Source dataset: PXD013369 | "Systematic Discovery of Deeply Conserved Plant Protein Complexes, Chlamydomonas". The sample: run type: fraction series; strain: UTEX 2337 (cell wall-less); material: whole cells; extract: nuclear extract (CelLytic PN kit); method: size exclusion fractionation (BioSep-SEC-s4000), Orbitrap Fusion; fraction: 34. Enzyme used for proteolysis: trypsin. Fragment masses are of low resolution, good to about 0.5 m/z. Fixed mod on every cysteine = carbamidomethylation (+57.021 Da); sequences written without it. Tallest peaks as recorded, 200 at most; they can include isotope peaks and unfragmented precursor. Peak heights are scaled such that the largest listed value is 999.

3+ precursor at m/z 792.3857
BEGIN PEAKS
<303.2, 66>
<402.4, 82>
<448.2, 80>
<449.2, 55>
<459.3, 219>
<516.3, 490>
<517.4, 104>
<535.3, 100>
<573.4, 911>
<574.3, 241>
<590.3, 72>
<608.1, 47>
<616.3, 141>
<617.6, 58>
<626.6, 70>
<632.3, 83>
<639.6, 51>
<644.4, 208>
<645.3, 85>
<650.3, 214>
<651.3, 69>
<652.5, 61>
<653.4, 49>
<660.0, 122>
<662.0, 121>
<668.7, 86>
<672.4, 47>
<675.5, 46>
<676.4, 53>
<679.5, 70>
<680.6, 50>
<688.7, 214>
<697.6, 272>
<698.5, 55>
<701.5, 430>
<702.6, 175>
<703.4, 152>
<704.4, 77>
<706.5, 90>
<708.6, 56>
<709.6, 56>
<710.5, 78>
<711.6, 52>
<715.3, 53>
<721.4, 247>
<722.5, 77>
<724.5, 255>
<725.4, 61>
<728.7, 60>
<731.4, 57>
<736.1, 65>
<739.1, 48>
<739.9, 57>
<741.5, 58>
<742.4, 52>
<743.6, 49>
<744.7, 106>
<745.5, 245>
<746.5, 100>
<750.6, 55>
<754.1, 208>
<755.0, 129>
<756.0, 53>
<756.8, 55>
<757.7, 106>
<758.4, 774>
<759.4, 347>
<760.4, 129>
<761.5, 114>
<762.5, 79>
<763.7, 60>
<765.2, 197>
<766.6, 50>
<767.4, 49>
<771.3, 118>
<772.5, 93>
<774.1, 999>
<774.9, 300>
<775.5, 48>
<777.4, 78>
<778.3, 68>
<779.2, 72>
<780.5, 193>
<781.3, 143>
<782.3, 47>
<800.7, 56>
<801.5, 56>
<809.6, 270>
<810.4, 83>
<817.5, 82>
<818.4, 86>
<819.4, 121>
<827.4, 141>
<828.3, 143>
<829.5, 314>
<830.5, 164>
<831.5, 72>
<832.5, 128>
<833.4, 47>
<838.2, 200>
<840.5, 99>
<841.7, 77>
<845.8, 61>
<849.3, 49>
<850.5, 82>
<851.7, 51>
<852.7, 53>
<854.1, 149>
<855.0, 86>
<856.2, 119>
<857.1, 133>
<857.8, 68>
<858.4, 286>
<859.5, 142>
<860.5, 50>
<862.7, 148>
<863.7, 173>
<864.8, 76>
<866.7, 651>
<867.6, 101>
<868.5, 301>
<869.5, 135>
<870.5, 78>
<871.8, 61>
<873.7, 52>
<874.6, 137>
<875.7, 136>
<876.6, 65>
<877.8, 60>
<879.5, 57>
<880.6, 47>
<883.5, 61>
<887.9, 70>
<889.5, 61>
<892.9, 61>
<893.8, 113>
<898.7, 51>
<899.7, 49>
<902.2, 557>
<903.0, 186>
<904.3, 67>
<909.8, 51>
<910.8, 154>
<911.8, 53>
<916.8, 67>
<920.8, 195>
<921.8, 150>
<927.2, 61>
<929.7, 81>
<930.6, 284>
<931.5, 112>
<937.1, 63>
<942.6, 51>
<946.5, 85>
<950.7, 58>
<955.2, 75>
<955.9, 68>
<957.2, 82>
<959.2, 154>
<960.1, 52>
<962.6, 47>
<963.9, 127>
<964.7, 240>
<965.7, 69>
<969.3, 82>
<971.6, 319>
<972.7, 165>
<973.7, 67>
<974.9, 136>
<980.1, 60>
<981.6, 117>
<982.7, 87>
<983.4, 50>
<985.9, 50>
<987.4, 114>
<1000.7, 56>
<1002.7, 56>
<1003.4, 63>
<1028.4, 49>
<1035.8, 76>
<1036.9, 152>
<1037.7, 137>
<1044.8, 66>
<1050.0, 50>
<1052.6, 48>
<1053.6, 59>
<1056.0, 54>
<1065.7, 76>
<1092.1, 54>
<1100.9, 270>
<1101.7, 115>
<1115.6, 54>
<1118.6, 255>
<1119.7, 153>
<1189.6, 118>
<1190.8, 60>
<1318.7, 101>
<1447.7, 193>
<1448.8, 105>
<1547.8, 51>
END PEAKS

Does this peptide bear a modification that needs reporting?
No.

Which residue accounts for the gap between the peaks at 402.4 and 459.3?
The interval measures 56.9 and matches glycine (G), residue mass 57.0.

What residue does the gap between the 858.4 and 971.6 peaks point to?
Gap 113.2: leucine or isoleucine (L/I), residue mass 113.1.

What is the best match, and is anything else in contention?
  LDGQAMEILFAEEVAGGAGGGVQR | 0.99

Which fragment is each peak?
y2: 303.2
y3: 402.4
y4: 459.3
y5: 516.3
y5 13C: 517.4
y6: 573.4
y6 13C: 574.3
b6: 616.3
y7: 644.4
y7 13C: 645.3
b12++: 660.0
y8: 701.5
y8 13C: 702.6
b13++: 724.5
y9: 758.4
b14++: 774.1
b15++: 809.6
y10: 829.5
y10 13C: 830.5
b16++: 838.2
b8: 858.4
b8 13C: 859.5
b17++: 866.7
b18++: 902.2
b19++: 930.6
y19++: 946.5
b20++: 959.2
b9: 971.6
b9 13C: 972.7
y20++: 981.6
b10: 1118.6
b10 13C: 1119.7
b11: 1189.6
b11 13C: 1190.8
b12: 1318.7
b13: 1447.7
b13 13C: 1448.8

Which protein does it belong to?
RRM domain-containing protein (CHLRE_10g462250v5, A0A2K3DBZ4), residues 238 to 261.

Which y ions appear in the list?
y2, y3, y4, y5, y6, y7, y8, y9, y10, y19 and y20.